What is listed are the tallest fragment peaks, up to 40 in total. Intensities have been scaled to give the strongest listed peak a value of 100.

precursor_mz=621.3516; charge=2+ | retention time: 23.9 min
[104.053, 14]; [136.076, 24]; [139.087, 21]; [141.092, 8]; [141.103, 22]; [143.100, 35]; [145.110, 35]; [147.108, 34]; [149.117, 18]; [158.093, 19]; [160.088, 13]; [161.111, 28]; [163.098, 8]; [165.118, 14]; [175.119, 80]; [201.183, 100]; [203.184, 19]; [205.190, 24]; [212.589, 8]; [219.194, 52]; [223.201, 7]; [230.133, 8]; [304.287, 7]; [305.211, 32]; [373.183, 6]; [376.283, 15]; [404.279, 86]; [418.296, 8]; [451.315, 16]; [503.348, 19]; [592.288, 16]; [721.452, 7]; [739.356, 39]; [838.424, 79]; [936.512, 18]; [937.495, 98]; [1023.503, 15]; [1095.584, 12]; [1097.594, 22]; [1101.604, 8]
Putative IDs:
1) [iTRAQ8plex]-VVFAMSQR - secure, 99%
PTMs: an iTRAQ 8-plex tag on the N-terminus
Chemical formula: C48[13C]7H92N15[15N]O14S
Calculated mass: 1240.6905 Da
Precursor error: -1.5 ppm
Matched intensity: 38%
Protein match: ATPase H+ transporting accessory protein 1a (A0A3Q1G0J0)
Location: 307-314
Protein's organism: Acanthochromis polyacanthus
Stretches of unproven order: M5-Q7
Fragment assignments:
[104.053, 14] <M immonium>; [136.076, 24] <none>; [139.087, 21] <none>; [141.092, 8] <none>; [141.103, 22] <none>; [143.100, 35] <none>; [145.110, 35] <none>; [147.108, 34] <none>; [149.117, 18] <none>; [158.093, 19] <y1-NH3>; [160.088, 13] <none>; [161.111, 28] <none>; [163.098, 8] <none>; [165.118, 14] <none>; [175.119, 80] <y1>; [201.183, 100] <none>; [203.184, 19] <none>; [205.190, 24] <none>; [212.589, 8] <none>; [219.194, 52] <none>; [223.201, 7] <none>; [230.133, 8] <none>; [304.287, 7] <none>; [305.211, 32] <intact tag>; [373.183, 6] <y3-NH3>; [376.283, 15] <a1>; [404.279, 86] <b1>; [418.296, 8] <none>; [451.315, 16] <none>; [503.348, 19] <b2>; [592.288, 16] <y5>; [721.452, 7] <b4>; [739.356, 39] <y6>; [838.424, 79] <y7>; [936.512, 18] <none>; [937.495, 98] <none>; [1023.503, 15] <none>; [1095.584, 12] <none>; [1097.594, 22] <none>; [1101.604, 8] <none>

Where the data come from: Sample origin: Acanthochromis polyacanthus. Experimental condition: material: whole brain; time: juvenile, 5 weeks old; extract: protein, tryptic peptides, SCX fractionated; mixed channels: control and elevated CO2 (short-term, long-term, inter-generational) for sensitive and tolerant parental phenotypes. The peptides result from digestion with trypsin. MS/MS acquired on Q Exactive HF.